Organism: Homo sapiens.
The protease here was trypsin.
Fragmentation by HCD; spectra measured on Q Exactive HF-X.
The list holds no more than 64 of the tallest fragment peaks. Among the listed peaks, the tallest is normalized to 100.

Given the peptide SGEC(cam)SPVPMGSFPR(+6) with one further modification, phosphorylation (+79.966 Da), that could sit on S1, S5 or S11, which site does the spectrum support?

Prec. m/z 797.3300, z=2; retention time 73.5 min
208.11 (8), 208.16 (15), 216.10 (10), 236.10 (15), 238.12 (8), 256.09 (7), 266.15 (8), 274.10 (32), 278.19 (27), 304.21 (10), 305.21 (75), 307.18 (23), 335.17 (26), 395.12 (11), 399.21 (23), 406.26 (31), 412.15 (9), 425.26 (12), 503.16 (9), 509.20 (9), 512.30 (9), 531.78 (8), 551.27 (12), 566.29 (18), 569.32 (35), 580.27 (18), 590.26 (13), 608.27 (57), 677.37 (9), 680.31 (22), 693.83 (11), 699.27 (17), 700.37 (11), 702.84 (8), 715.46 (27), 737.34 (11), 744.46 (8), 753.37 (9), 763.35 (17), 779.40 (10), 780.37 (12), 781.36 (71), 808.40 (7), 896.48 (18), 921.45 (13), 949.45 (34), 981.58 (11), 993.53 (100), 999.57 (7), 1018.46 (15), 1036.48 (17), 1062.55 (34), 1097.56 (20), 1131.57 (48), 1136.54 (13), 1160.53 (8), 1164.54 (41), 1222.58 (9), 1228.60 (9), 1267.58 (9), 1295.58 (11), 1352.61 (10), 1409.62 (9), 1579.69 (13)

It is on S5, making the peptide SGEC(cam)S(ph)PVPMGSFPR(+6). The observation of b3 at 274.10 and y10 at 1160.53 is consistent with S5 and inconsistent with S1. Evidence: y7^2+ at 399.21, y5 at 569.32 and y9 at 993.53. Fits S5. Does not fit S11.

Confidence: confident
Explained peaks: 993.53 = y9, 569.32 = y5, 1062.55 = y10-H3PO4, 274.10 = b3, 278.19 = y2, 399.21 = y7^2+, 896.48 = y8, 699.27 = b7-H3PO4, 425.26 = y3, 779.40 = y7-H2O, 503.16 = b5-H3PO4, 1222.58 = y11-H3PO4, 512.30 = y4, 1160.53 = y10, 531.78 = y10-H3PO4^2+, 256.09 = b3-H2O